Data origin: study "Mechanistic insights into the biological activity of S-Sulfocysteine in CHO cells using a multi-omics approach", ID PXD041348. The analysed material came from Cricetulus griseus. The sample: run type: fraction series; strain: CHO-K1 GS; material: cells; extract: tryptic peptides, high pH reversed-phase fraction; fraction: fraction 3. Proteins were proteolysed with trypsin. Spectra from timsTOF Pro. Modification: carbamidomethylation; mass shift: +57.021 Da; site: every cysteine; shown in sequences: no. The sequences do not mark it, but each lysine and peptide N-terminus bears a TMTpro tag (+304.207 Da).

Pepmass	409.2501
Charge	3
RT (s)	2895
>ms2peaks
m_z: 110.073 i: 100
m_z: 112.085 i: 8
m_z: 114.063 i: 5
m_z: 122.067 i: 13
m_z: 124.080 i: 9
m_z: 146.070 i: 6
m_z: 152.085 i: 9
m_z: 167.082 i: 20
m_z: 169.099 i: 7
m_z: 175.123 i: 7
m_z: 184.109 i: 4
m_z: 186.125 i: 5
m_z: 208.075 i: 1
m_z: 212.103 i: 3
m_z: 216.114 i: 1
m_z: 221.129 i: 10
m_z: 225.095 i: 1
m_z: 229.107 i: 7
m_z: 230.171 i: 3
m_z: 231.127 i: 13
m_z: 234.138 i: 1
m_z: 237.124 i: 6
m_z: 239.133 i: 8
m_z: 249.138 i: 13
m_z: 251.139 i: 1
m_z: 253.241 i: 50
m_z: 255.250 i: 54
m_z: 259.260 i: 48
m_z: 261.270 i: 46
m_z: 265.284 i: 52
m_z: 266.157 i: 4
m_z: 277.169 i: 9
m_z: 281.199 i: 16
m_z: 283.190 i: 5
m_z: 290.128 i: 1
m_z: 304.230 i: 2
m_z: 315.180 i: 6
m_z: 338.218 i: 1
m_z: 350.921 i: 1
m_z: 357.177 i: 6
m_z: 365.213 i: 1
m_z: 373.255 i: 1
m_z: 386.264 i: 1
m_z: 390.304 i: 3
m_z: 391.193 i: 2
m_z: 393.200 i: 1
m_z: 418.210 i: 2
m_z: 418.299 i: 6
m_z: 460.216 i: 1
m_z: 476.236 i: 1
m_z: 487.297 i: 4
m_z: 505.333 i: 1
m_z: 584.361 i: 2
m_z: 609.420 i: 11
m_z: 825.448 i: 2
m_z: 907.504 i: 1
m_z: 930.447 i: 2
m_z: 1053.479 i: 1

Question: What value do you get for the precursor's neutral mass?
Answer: M = (m/z − 1.00728) × 3 = 1224.728 Da.

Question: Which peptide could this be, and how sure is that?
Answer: LSHPNVVR (0.95)

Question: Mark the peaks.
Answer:
ion	m/z
imm(H)	110.073
y3	373.255
a1	390.304
b1	418.299
y4	487.297
b2	505.333
y5	584.361